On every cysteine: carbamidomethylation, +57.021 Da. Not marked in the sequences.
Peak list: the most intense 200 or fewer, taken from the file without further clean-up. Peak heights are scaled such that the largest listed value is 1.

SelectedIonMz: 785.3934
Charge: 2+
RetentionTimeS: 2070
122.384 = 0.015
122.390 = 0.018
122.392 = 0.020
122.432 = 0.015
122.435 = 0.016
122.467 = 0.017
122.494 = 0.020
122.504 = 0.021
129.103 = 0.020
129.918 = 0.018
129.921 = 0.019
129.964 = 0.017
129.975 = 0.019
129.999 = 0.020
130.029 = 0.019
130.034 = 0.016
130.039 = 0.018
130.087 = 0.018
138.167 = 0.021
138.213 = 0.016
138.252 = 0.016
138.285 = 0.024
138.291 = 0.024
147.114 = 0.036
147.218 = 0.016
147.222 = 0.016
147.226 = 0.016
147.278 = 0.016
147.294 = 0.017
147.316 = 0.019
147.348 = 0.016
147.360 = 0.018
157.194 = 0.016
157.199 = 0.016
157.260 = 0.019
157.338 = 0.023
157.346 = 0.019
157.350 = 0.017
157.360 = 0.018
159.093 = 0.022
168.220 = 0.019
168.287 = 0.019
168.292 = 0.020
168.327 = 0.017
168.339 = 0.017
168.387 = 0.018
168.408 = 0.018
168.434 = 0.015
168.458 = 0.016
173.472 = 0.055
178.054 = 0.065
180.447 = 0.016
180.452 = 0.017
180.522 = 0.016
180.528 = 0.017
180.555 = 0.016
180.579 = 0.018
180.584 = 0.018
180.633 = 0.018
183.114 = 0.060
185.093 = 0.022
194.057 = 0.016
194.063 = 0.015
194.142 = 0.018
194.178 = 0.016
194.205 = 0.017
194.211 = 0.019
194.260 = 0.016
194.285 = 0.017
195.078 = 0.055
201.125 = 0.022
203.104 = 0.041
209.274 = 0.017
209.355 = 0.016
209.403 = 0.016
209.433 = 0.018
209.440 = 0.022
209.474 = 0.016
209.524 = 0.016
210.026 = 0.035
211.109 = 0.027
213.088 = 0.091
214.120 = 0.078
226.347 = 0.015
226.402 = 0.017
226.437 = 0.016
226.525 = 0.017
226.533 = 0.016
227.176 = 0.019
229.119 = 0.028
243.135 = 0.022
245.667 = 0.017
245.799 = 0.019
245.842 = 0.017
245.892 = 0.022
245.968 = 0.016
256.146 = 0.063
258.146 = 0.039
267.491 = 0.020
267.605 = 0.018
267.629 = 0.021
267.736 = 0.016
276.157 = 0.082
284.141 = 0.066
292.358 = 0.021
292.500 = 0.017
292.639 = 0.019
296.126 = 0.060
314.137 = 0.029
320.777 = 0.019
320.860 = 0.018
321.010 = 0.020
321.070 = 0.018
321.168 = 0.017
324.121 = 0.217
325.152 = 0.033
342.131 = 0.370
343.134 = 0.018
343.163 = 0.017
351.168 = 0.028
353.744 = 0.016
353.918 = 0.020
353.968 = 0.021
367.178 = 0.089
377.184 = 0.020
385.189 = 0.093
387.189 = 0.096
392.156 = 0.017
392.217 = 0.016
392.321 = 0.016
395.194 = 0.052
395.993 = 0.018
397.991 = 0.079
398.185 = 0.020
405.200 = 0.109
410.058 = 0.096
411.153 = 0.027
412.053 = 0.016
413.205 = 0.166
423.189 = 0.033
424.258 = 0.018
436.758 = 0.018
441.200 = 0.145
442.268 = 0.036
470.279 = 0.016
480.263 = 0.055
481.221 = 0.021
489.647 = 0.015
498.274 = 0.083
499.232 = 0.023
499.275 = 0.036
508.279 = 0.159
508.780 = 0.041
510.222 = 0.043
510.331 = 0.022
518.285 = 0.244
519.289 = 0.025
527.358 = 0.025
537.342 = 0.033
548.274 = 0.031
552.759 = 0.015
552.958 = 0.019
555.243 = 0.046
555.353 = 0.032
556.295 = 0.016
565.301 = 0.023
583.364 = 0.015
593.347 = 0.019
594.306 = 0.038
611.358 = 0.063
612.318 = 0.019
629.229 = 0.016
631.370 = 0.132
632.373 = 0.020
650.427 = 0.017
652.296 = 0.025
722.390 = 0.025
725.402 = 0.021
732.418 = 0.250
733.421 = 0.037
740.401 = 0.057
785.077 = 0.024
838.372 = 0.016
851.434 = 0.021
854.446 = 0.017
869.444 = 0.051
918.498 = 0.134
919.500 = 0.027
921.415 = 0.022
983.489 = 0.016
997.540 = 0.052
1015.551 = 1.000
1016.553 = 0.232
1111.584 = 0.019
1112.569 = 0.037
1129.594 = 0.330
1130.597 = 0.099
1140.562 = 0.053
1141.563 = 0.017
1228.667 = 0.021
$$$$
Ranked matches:
1) [Gln->pyro-Glu]-QTEVNPWTIIEEK (99%)
PTMs: cyclisation to pyroglutamate on the N-terminus | Calculated monoisotopic mass: 1568.7722 Da | Bonds covered: 11 of 12 | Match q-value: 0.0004 | Measured neutral mass: 1568.772 Da
Peak annotations: 147.114: y1, 276.157: y2, 405.200: y3, 518.285: y4, 631.370: y5, 732.418: y6, 918.498: y7, 1015.551: y8, 508.279: y8(2+), 1129.594: y9, 565.301: y9(2+), 1228.667: y10, 213.088: b2, 342.131: b3, 441.200: b4, 555.243: b5, 652.296: b6, 838.372: b7, 129.103: y1-18, 130.087: y1-17, 258.146: y2-18, 387.189: y3-18, 997.540: y8-18, 1111.584: y9-18, 1112.569: y9-17, 556.295: y9-18(2+), 195.078: b2-18, 324.121: b3-18, 423.189: b4-18, 921.415: b8-18, 185.093: a2, 314.137: a3, 413.205: a4, 201.125: int. EV-28, 211.109: int. EV-18, 214.120: int. VN, 227.176: int. II, 229.119: int. EV, 243.135: int. IE, 256.146: int. PW-28, 284.141: int. PW, 325.152: int. EVN-18, 343.163: int. EVN, 367.178: int. PWT-18, 385.189: int. PWT, 398.185: int. NPW, 498.274: int. PWTI, 499.232: int. NPWT, 611.358: int. PWTII, 740.401: int. PWTIIE, 159.093: imm. W, 343.134: b3 isotope, 499.275: int. PWTI isotope, 508.780: y8(2+) isotope, 519.289: y4 isotope, 632.373: y5 isotope, 733.421: y6 isotope, 919.500: y7 isotope, 1016.553: y8 isotope, 1130.597: y9 isotope

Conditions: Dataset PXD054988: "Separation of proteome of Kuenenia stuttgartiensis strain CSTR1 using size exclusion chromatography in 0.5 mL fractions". This sample is of Candidatus Kuenenia stuttgartensis origin. Conditions of this sample: run type: fraction series; strain: CSTR1; material: cell extract; extract: size exclusion fraction F4 (0.5 mL); fraction: F4. The sample was digested using trypsin. Run on Orbitrap Fusion, fragmented with HCD.